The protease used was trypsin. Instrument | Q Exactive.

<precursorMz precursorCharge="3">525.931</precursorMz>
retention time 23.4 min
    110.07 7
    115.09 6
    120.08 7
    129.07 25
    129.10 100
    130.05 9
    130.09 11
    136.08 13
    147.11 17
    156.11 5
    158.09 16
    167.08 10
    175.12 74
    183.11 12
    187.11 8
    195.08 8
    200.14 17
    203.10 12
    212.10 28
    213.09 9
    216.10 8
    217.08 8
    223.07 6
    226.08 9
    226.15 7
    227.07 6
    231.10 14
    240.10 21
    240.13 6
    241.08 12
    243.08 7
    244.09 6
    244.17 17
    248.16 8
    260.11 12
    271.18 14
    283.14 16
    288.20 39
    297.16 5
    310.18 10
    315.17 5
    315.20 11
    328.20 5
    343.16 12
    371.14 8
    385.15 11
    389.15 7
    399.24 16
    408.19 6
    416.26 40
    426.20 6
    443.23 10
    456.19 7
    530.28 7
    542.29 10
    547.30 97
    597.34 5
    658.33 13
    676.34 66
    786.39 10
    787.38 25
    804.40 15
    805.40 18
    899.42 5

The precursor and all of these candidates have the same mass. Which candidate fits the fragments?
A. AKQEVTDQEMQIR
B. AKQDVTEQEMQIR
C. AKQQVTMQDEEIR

Option: B; peptide: AKQDVTEQEMQIR.

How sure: 0.98
Fragment assignments:
m/z 158.09: y1-NH3
m/z 175.12: y1
m/z 183.11: b2-NH3
m/z 200.14: b2
m/z 203.10: int. TE-CO
m/z 213.09: int. TE-H2O
m/z 216.10: int. QD-CO
m/z 231.10: int. TE
m/z 244.09: int. QD
m/z 260.11: int. MQ
m/z 271.18: y2-NH3
m/z 288.20: y2
m/z 328.20: b3
m/z 343.16: int. QDV
m/z 371.14: int. QEM-H2O
m/z 389.15: int. QEM
m/z 399.24: y3-NH3
m/z 416.26: y3
m/z 426.20: b4-NH3
m/z 443.23: b4
m/z 530.28: y4-NH3
m/z 542.29: b5
m/z 547.30: y4
m/z 658.33: y5-H2O
m/z 676.34: y5
m/z 786.39: y6-H2O
m/z 787.38: y6-NH3
m/z 804.40: y6